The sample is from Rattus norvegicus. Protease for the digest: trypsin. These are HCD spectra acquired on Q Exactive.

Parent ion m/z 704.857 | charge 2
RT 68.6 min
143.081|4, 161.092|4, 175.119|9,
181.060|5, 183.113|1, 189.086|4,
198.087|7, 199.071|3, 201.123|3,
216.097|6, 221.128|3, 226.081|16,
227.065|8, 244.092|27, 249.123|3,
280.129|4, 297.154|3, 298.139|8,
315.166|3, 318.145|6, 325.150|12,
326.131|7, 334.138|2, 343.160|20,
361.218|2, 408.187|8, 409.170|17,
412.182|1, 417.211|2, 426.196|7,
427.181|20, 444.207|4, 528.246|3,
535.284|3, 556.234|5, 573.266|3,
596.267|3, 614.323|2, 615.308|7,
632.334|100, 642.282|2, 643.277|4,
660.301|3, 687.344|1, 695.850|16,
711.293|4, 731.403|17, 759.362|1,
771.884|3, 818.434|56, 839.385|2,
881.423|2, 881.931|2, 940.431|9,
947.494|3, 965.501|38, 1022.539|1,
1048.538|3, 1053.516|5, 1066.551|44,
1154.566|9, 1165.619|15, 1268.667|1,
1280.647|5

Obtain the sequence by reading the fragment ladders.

The precursor m/z of 704.857 at charge 2+ translates to a neutral mass of 1407.699 Da.

y series from the C-terminal end, starting value H2O + H+ (19.018):
y1 175.119: +156.101 = R
y 361.218: +186.099 = a gap consistent with W, or S + V
y 535.284: +174.066 = a gap consistent with A + C, or S + S
y 632.334: +97.050 = P
y 731.403: +99.069 = V
y 818.434: +87.031 = S
y 965.501: +147.067 = F
y 1066.551: +101.050 = T
y 1165.619: +99.068 = V
y 1280.647: +115.028 = D
Beyond the last y ion, up to the whole peptide (MH+): 128.06 = Q

With a proton (1.007) as the starting point, the b ladder from the N-terminus reads:
b2 244.092: +243.085 = a gap consistent with D + Q, or E + N, or G + W
b3 343.160: +99.068 = V
b4 444.207: +101.047 = T

Combined: QDVTFSVP{174.066}{186.099}R. These steps give only the mass of each gap.

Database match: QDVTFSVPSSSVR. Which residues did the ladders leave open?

174.066: SS, 174.064 by calculation
186.099: SV, 186.100 by calculation
The whole peptide comes to 1407.699 Da, against 1407.699 measured.

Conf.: near certain
Interpreted peaks: 175.12 [y1], 183.11 [internal VT-18], 201.12 [internal VT], 216.10 [a2], 221.13 [internal TF-28], 226.08 [b2-18], 227.07 [b2-17], 244.09 [b2], 249.12 [internal TF], 315.17 [a3], 325.15 [b3-18], 326.13 [b3-17], 343.16 [b3], 361.22 [y3], 426.20 [b4-18], 427.18 [b4-17], 444.21 [b4], 535.28 [y5], 573.27 [b5-18], 614.32 [y6-18], 615.31 [y6-17], 632.33 [y6], 660.30 [b6-18], 695.85 [prec-18^2+], 731.40 [y7], 759.36 [b7-18], 818.43 [y8], 947.49 [y9-18], 965.50 [y9], 1048.54 [y10-18], 1066.55 [y10], 1165.62 [y11], 1280.65 [y12]